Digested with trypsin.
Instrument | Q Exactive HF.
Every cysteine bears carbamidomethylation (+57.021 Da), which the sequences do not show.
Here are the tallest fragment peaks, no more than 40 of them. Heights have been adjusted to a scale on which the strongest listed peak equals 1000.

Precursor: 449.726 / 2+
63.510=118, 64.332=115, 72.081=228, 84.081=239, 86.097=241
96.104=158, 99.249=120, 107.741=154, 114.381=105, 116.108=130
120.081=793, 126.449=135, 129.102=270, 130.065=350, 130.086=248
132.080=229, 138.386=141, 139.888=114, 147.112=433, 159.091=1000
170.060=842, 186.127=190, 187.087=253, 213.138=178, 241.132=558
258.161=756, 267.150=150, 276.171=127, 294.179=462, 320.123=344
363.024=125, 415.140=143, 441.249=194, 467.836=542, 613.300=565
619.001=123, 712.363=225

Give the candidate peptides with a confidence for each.
WVGDFFK, probability 99%

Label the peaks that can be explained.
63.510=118 [unassigned], 64.332=115 [unassigned], 72.081=228 [V immonium], 84.081=239 [K-NH3 immonium], 86.097=241 [unassigned]
96.104=158 [unassigned], 99.249=120 [unassigned], 107.741=154 [unassigned], 114.381=105 [unassigned], 116.108=130 [unassigned]
120.081=793 [F immonium], 126.449=135 [unassigned], 129.102=270 [y(1)-H2O], 130.065=350 [unassigned], 130.086=248 [y(1)-NH3]
132.080=229 [unassigned], 138.386=141 [unassigned], 139.888=114 [unassigned], 147.112=433 [y(1)], 159.091=1000 [W immonium]
170.060=842 [unassigned], 186.127=190 [unassigned], 187.087=253 [unassigned], 213.138=178 [unassigned], 241.132=558 [unassigned]
258.161=756 [a(2)], 267.150=150 [unassigned], 276.171=127 [y(2)-H2O], 294.179=462 [y(2)], 320.123=344 [GDF internal]
363.024=125 [unassigned], 415.140=143 [unassigned], 441.249=194 [y(3)], 467.836=542 [unassigned], 613.300=565 [y(5)]
619.001=123 [unassigned], 712.363=225 [y(6)]

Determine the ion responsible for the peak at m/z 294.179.
The ion at m/z 294.179 is y(2), corresponding to the last 2 residues (FK), charge 1+.

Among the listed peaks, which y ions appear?
y1, y2, y3, y5 and y6.

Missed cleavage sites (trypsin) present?
Zero missed sites.

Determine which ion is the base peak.
m/z 159.091, ion W immonium, the immonium ion of tryptophan.